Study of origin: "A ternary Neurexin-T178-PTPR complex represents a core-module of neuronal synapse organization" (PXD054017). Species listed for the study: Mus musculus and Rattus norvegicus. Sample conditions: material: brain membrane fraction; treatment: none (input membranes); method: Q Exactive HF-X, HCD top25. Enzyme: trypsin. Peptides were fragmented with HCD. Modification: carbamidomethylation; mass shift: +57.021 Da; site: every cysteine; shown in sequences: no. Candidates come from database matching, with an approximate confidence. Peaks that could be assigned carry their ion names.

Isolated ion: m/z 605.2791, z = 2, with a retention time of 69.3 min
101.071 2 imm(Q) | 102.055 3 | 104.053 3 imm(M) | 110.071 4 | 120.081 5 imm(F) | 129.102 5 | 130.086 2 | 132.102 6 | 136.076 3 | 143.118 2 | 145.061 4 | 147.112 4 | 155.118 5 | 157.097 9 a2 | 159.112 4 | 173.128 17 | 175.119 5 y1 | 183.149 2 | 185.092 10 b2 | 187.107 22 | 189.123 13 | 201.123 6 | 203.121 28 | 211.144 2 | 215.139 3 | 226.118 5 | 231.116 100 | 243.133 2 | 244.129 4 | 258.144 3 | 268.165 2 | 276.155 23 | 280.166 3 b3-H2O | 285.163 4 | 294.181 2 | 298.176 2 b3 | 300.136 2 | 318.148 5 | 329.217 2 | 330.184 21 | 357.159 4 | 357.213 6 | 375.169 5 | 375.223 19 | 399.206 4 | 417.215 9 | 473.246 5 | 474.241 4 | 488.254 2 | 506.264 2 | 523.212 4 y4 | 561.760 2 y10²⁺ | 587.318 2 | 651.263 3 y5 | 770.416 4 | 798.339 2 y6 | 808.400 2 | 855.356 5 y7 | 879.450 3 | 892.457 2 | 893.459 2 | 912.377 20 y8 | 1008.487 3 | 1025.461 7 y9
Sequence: SPLGGFQGCMR [99%]
Formula: C50H80N16O15S2
Calculated mass: 1208.5430 Da
Mass error: +0.5 ppm
Explained intensity: 17%
Precursor neutral mass: 1208.544 Da
Order not shown by the fragments: G8-M10